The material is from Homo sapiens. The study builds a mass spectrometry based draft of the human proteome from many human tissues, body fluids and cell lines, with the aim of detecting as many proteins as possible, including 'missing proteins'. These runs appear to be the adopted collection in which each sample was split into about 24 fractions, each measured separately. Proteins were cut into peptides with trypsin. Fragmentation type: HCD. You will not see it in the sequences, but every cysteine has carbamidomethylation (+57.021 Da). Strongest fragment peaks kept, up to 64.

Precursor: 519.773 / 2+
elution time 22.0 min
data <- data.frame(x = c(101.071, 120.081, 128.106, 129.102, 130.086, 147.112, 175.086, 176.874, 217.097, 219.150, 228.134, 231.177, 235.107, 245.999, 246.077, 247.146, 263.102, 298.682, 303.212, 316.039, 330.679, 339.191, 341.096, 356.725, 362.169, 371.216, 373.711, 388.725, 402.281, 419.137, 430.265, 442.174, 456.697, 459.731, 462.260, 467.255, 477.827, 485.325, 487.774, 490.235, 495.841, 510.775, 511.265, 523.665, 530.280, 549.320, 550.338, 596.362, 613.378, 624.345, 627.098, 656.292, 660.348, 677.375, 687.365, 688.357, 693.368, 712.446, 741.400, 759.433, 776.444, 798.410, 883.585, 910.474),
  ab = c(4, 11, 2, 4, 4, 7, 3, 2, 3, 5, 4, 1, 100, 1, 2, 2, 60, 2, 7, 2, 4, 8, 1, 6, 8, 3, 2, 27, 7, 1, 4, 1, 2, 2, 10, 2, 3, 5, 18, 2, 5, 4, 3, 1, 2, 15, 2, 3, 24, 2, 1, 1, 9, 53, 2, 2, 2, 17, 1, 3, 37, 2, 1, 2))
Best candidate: DFVQM(+15.99)VRK (near certain)
Elemental formula: C45H75N13O13S | Explained intensity: 85% | Source protein: Ubiquitin-associated and SH3 domain-containing protein B (UBASH3B, Q8TF42) | Residues: 597-604 | Taxon: Homo sapiens | Observed mass: 1037.531 Da | Stretches of unproven order: none
Peak identities: 101.071 (imm Q); 120.081 (imm F); 129.102 (y1-H2O+); 130.086 (y1-NH3+); 147.112 (y1+); 219.150 (internal FV-CO); 228.134 (internal VQ); 235.107 (a2+); 247.146 (internal FV); 263.102 (b2+); 303.212 (y2+); 330.679 (y5-NH3++); 339.191 (y5++); 356.725 (y6-CH4SO++); 362.169 (b3+); 388.725 (y6++); 402.281 (y3+); 462.260 (y7++); 487.774 (p-CH4SO++); 511.265 (p-NH3++); 549.320 (y4+); 613.378 (y5-CH4SO+); 660.348 (y5-NH3+); 677.375 (y5+); 712.446 (y6-CH4SO+); 776.444 (y6+)